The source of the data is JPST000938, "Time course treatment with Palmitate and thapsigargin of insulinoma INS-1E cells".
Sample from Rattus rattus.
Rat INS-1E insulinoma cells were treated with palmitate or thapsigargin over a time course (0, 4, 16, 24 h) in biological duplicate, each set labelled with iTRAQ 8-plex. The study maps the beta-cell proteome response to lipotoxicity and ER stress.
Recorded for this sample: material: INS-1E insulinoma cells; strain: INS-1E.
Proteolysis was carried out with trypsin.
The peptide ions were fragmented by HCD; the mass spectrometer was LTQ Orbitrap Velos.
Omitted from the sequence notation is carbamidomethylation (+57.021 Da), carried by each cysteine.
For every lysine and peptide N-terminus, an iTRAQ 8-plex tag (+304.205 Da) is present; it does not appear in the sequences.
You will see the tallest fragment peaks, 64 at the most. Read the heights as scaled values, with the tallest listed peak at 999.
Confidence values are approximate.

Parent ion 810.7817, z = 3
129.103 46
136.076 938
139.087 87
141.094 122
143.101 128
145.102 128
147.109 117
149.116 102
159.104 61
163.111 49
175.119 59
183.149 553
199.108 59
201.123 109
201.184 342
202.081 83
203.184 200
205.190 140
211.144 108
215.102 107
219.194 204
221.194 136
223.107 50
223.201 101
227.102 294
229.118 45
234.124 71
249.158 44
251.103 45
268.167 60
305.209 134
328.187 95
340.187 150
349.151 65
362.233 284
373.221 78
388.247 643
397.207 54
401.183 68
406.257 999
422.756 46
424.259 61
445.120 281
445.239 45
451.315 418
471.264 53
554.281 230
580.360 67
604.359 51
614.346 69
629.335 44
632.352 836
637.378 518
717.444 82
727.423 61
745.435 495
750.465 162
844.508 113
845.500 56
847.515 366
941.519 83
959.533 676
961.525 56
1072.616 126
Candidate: TPEIVDLYSNFPIGEK
Estimated confidence: near certain, 99%
Modified residues: only the fixed ones
Molecular formula: C98[13C]14H176N24[15N]2O33
Calculated monoisotopic mass: 2429.3304 Da
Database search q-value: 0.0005
From protein: Cyclin-G-associated kinase (Gak, P97874)
Neutral mass: 2429.323 Da
Annotation:
| m/z | ion |
|---|---|
| 136.076 | immonium Y |
| 183.149 | internal PI-28 |
| 199.108 | internal PE-28 |
| 201.123 | internal DL-28 |
| 202.081 | internal SN |
| 211.144 | internal PI |
| 215.102 | internal VD |
| 223.107 | internal YS-28 |
| 227.102 | internal PE |
| 229.118 | internal DL |
| 251.103 | internal YS |
| 268.167 | internal PIG |
| 305.209 | intact tag |
| 328.187 | internal IVD |
| 340.187 | internal PEI |
| 349.151 | internal SNF |
| 397.207 | internal PIGE |
| 406.257 | b1 |
| 424.259 | y5(2+) |
| 451.315 | y1 |
| 554.281 | internal PEIVD |
| 580.360 | y2 |
| 604.359 | a3 |
| 614.346 | b3-18 |
| 632.352 | b3 |
| 637.378 | y3 |
| 717.444 | a4 |
| 727.423 | b4-18 |
| 745.435 | b4 |
| 750.465 | y4 |
| 844.508 | b5 |
| 845.500 | b5+i |
| 847.515 | y5 |
| 941.519 | b6-18 |
| 959.533 | b6 |
| 1072.616 | b7 |